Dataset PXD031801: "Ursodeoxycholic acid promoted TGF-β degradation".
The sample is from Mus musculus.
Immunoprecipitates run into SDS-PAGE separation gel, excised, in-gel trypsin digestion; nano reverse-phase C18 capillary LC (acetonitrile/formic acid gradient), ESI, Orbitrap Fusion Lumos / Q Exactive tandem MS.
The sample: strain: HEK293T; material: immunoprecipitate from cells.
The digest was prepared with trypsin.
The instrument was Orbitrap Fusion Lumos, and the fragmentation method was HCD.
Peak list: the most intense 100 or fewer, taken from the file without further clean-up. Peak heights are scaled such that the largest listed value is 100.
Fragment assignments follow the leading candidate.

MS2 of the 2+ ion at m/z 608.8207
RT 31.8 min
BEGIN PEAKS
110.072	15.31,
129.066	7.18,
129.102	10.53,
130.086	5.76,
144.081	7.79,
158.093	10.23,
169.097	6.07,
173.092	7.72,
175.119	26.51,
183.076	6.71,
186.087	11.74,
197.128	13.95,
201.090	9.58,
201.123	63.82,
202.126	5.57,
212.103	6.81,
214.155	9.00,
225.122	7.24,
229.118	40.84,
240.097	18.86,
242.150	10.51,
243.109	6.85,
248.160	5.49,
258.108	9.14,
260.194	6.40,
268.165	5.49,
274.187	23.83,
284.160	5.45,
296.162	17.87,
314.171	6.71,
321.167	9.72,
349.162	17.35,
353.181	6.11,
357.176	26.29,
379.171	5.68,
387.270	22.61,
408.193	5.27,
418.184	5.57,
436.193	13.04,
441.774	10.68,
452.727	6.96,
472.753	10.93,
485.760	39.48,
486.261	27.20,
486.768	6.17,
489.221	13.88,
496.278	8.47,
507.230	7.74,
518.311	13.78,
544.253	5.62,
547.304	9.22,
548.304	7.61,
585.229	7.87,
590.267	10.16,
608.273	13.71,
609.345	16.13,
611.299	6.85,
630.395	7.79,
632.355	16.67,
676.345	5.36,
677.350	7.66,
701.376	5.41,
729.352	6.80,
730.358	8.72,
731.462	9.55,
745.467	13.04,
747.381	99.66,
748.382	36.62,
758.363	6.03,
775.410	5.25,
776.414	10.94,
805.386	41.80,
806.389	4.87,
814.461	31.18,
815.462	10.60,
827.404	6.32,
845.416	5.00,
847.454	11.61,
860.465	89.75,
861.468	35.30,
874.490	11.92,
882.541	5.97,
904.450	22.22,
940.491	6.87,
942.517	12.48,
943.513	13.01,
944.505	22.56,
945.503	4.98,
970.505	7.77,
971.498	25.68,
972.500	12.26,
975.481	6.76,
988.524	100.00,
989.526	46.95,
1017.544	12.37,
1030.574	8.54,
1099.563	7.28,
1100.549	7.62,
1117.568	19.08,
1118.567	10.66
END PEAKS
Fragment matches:
- 158.093: y1-NH3
- 175.119: y1
- 201.123: a2
- 202.126: a2 M+1
- 214.155: int QL-CO
- 229.118: b2
- 240.097: int EQ-H2O
- 242.150: int QL
- 258.108: int EQ
- 274.187: y2
- 357.176: b3
- 387.270: y3
- 485.760: y8-H2O++
- 486.261: y8-H2O++ M+1
- 518.311: y4
- 632.355: y5
- 730.358: y6-NH3
- 747.381: y6
- 748.382: y6 M+1
- 860.465: y7
- 861.468: y7 M+1
- 970.505: y8-H2O
- 971.498: y8-NH3
- 972.500: y8-NH3 M+1
- 988.524: y8
- 989.526: y8 M+1
- 1099.563: y9-H2O
- 1100.549: y9-NH3
- 1117.568: y9
- 1118.567: y9 M+1
Top hit: VEQLS[Formyl]NMIVR (prob. 90%)
Modified residues: formylation on S5 | Matched intensity: 56% | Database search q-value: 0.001 | Source protein: Transforming growth factor beta-1 proprotein (Tgfb1, P04202) | Residues: 376-385 | Organism: Mus musculus | Precursor neutral mass: 1215.627 Da | Residues the ladder does not order: none